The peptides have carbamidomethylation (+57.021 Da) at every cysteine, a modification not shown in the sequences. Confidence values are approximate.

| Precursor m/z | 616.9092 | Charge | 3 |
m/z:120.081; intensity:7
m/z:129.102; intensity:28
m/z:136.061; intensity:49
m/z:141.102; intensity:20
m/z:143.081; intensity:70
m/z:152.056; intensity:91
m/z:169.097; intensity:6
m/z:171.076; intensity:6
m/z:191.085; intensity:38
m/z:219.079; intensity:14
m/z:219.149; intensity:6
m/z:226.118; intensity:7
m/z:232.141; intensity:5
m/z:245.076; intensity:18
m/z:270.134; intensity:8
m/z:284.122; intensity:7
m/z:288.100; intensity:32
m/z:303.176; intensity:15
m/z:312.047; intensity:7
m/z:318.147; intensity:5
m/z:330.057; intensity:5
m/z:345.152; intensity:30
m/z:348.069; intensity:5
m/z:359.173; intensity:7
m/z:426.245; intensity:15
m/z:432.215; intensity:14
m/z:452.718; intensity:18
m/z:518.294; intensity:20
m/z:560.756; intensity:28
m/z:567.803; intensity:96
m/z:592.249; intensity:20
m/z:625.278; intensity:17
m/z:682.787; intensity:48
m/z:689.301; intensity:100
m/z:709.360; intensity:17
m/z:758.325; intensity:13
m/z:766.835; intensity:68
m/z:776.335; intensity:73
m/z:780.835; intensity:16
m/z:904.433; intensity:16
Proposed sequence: SMS(ph)VDETDKSPCEAGR
ID confidence: 99%
Close rivals: none found
Modified residues: phosphorylation on S3 | Precursor error: -0.5 ppm | Explained intensity: 53% | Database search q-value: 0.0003 | Source protein: Cordon-bleu protein-like 1 (COBLL1, Q53SF7) | Position in protein: 324-339 | Protein's organism: Homo sapiens | Measured neutral mass: 1847.706 Da
Matched peaks:
191.085 → a2
219.079 → b2
232.141 → y2
245.076 → int. DE
288.100 → b3-H3PO4
303.176 → y3
345.152 → y6²⁺
432.215 → y4
452.718 → y8²⁺
560.756 → y10²⁺
592.249 → y5
625.278 → y11²⁺
682.787 → y12²⁺
689.301 → y6
758.325 → y7-H2O
766.835 → y14-H3PO4²⁺
776.335 → y7
904.433 → y8

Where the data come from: The biological source of the sample is Homo sapiens. The sample: material: cancer cell line. Digested with trypsin. Instrument for these spectra: Q Exactive Plus.